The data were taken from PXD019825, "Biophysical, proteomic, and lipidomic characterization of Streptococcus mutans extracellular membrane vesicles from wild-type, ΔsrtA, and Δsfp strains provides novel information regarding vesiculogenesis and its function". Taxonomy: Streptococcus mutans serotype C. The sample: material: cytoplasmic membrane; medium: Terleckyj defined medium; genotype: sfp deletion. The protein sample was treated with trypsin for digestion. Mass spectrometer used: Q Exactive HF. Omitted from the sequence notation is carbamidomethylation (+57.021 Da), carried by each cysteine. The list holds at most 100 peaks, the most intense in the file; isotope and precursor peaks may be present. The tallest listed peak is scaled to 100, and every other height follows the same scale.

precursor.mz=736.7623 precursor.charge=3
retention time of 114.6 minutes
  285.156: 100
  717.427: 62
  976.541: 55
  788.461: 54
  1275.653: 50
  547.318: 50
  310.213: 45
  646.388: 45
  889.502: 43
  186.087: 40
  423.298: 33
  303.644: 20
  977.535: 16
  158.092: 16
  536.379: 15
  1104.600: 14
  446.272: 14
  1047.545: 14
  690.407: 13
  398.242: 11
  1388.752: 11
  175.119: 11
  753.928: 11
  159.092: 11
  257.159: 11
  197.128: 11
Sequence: NAVLPVLLLGNGASTAAVTASIR, confident
Modified residues: none
Calculated monoisotopic mass: 2207.2638 Da
Explained intensity: 89%
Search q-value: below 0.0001
Observed mass: 2207.265 Da
Order not fixed by the main ion series: N1-A2, P5-L8, G10-N11, G12-A13, A20-I22
Annotation: 285.156 b3, 717.427 y7, 976.541 y10, 788.461 y8, 1275.653 y14, 547.318 y5, 310.213 internal VLP, 646.388 y6, 889.502 y9, 186.087 b2, 423.298 internal LPVL, 158.092 a2, 536.379 internal PVLLL, 1104.600 y12, 446.272 y4, 398.242 b4, 1388.752 y15, 175.119 y1, 257.159 a3, 197.128 internal PV